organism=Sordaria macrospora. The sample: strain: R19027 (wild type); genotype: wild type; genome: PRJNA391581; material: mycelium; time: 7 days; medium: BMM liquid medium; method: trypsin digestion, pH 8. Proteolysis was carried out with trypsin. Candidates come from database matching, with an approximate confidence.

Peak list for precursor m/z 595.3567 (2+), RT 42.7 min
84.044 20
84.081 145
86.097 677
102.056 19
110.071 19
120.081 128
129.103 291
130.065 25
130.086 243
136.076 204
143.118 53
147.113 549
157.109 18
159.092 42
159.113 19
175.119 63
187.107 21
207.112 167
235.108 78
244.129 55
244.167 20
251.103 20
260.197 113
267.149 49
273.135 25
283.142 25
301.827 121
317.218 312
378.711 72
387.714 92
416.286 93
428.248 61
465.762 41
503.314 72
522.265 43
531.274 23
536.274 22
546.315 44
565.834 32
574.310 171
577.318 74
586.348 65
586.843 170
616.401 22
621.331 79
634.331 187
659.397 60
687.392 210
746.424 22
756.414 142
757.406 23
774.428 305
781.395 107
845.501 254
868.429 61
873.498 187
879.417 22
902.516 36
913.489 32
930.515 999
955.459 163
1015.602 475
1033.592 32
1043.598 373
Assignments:
m/z 84.081: K-NH3 immonium
m/z 86.097: L/I immonium
m/z 120.081: F immonium
m/z 129.103: y(1)-H2O+
m/z 130.086: y(1)-NH3+
m/z 147.113: y(1)+
m/z 159.113: int SV-CO
m/z 187.107: int SV
m/z 244.129: int SVG
m/z 260.197: y(2)+
m/z 317.218: y(3)+
m/z 378.711: b(8)-H2O++
m/z 387.714: b(8)++
m/z 416.286: y(4)+
m/z 428.248: b(9)-H2O++
m/z 465.762: b(10)++
m/z 503.314: y(5)+
m/z 546.315: a(6)+
m/z 574.310: b(6)+
m/z 586.348: precursor-H2O++
m/z 586.843: precursor-NH3++
m/z 616.401: y(6)+
m/z 659.397: a(7)+
m/z 687.392: b(7)+
m/z 756.414: b(8)-H2O+
m/z 757.406: b(8)-NH3+
m/z 774.428: b(8)+
m/z 845.501: a(9)+
m/z 873.498: b(9)+
m/z 902.516: a(10)+
m/z 913.489: b(10)-NH3+
m/z 930.515: b(10)+
m/z 1015.602: y(11)-H2O+
m/z 1033.592: y(11)+
m/z 1043.598: b(11)+
Candidate sequences:
* RGFGGVLSVGIK (99%)
Mods: none
Backbone bonds with an ion: 7 of 11
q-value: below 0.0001
Protein's organism: Sordaria macrospora